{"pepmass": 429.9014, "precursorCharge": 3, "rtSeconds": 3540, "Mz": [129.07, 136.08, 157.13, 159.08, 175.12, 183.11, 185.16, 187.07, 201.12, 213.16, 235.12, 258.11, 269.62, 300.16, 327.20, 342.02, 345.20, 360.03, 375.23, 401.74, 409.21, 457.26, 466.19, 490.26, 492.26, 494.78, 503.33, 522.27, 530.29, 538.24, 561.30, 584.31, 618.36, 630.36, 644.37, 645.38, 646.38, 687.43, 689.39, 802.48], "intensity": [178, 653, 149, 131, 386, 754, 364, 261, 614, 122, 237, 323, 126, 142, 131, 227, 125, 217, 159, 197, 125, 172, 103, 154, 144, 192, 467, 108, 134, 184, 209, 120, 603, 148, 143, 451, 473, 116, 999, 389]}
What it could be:
  EVAGELADSLRK (prob. 0.99)
Formula: C54H94N16O20; Calculated monoisotopic mass: 1286.6830 Da; Intensity explained: 40%; Species: Mycobacterium tuberculosis; Measured neutral mass: 1286.682 Da; Residues the ladder does not order: E1-V2, G4-E5, S9-K12
Identified fragments:
689.39 y6
201.12 a2
618.36 y5
503.33 y4
802.48 y7
258.11 int AGE
401.74 y7++
494.78 y9++
457.26 y8-H2O++
300.16 b3
530.29 y10++
345.20 y6++

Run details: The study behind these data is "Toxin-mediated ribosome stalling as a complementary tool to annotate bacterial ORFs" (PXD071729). Sample source (organism): Mycobacterium tuberculosis H37Rv. The proteins were cleaved with trypsin. Data acquired on Orbitrap Eclipse.